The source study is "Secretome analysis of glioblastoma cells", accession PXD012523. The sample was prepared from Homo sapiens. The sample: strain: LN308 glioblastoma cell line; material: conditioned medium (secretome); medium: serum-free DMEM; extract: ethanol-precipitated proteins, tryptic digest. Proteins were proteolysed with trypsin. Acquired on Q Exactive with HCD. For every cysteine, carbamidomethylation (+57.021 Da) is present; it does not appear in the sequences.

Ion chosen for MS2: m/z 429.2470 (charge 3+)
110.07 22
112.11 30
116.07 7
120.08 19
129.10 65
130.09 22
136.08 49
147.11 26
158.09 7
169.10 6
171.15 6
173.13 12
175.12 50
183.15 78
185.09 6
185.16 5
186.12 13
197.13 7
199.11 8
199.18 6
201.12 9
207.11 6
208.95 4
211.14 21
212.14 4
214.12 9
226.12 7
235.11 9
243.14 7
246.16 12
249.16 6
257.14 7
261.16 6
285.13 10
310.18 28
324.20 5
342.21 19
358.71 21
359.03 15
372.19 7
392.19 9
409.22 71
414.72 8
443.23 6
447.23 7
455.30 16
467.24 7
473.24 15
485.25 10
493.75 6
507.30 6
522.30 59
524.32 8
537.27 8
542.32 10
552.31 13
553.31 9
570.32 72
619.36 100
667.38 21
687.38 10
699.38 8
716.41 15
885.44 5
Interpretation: KNVIDPPIYAR
Confidence: confident
PTMs: none; Elemental formula: C59H96N16O16; Theoretical neutral mass: 1284.7190 Da; Mass error: +0.1 ppm; Matched intensity: 63%; Bonds covered: 9 of 10; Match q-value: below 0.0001; From protein: EGF-like repeat and discoidin I-like domain-containing protein 3 (EDIL3, O43854); Protein positions: 444-454; Observed mass: 1284.719 Da; Order not fixed by the main ion series: K1-N2
Peak assignments: Y immonium = 136.08, y1-NH3 = 158.09, y1 = 175.12, internal PI-CO = 183.15, internal NV-CO = 186.12, internal YA-CO = 207.11, internal PI = 211.14, internal NV = 214.12, b2-NH3 = 226.12, internal YA = 235.11, b2 = 243.14, y2 = 246.16, y5^2 = 310.18, b3-H2O = 324.20, b3 = 342.21, y6^2 = 358.71, y3-NH3 = 392.19, y3 = 409.22, b4 = 455.30, y4 = 522.30, b5-H2O = 552.31, b5 = 570.32, y5 = 619.36, b6 = 667.38, y6-NH3 = 699.38, y6 = 716.41